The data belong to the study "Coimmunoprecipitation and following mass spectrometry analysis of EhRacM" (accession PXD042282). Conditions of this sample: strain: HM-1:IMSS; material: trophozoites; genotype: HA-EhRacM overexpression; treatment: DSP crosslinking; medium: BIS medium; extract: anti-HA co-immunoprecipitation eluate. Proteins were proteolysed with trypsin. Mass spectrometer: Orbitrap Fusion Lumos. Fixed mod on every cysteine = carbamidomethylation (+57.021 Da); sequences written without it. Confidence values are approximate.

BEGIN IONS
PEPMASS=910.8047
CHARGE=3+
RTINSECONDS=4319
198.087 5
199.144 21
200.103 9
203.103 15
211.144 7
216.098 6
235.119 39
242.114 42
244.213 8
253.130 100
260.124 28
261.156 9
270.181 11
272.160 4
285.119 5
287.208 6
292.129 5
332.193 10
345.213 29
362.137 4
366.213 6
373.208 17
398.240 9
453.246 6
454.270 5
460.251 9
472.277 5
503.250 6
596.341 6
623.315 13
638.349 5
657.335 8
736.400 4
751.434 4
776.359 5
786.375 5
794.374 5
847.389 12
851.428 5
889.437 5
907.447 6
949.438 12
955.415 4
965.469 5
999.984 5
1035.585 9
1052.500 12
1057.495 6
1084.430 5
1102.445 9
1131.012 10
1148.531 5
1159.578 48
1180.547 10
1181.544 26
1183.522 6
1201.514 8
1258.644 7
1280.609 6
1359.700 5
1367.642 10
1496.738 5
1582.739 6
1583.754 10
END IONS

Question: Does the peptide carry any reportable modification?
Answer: None.

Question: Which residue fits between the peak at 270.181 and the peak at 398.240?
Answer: For a gap of 128.059, the match is glutamine (Q), with residue mass 128.059.

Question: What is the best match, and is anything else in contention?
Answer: VVAQPTPLTQISQSVESNDIYQANK
Confidence: almost certain
Other possibilities: none

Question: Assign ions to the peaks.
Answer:
199.144 b2
261.156 y2
270.181 b3
332.193 y3
398.240 b4
460.251 y4
596.341 b6
623.315 y5
638.349 int. PTPLTQ
736.400 y6
851.428 y7
965.469 y8
1035.585 b10
1052.500 y9
1181.544 y10
1280.609 y11
1367.642 y12
1582.739 y14
1583.754 y14 13C

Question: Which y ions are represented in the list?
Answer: y2, y3, y4, y5, y6, y7, y8, y9, y10, y11, y12 and y14.

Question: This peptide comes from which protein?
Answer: Filopodin, putative (EHI_080740, C4M9P2), residues 400 to 424.

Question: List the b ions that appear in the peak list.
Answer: b2, b3, b4, b6 and b10.

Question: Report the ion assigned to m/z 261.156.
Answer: You are looking at y2 at m/z 261.156, which corresponds to the last 2 residues (NK), charge 1+.